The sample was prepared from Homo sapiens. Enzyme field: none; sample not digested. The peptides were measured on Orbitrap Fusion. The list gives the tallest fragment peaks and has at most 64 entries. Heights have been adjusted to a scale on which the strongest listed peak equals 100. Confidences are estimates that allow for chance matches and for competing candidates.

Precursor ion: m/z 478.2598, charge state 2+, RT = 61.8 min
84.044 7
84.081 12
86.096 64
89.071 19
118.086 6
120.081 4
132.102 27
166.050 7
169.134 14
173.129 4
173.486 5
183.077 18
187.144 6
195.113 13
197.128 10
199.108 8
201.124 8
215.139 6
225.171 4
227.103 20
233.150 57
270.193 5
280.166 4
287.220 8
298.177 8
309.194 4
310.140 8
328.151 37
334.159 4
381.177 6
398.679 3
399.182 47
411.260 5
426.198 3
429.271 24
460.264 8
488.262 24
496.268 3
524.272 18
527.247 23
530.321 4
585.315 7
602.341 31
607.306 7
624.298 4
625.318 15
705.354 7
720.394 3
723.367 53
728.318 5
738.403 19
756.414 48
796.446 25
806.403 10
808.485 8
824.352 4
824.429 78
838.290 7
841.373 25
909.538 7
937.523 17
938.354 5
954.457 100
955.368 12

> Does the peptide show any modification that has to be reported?
Modifications to report: none.

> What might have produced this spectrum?
1) AQPETPVTL (confidence 99%)

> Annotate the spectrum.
{"y1": 132.102, "y2": 233.150, "y4": 429.271, "y5": 530.321, "y7": 756.414, "b4": 426.198, "b5": 527.247, "b6": 624.298, "b7": 723.367, "y2-H2O": 215.139, "y4-H2O": 411.260, "y7-H2O": 738.403, "b2-NH3": 183.077, "b7-H2O": 705.354, "b8-H2O": 806.403, "int PV-CO": 169.134, "int VT-CO": 173.129, "int PV": 197.128, "int TP": 199.108, "int VT": 201.124, "int PE": 227.103, "int TPV-H2O": 280.166, "int TPV": 298.177, "int PET-H2O": 310.140, "int PET": 328.151, "int PETPV": 524.272, "int PETPVT": 625.318, "immonium E-H2O": 84.044, "immonium L/I": 86.096}

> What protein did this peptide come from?
E1A-binding protein p400 (EP400, Q96L91), residues 1620 to 1628.

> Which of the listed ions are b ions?
b4, b5, b6 and b7.

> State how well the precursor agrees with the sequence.
Since the calculated m/z is 478.2584, the error works out to +3.0 ppm.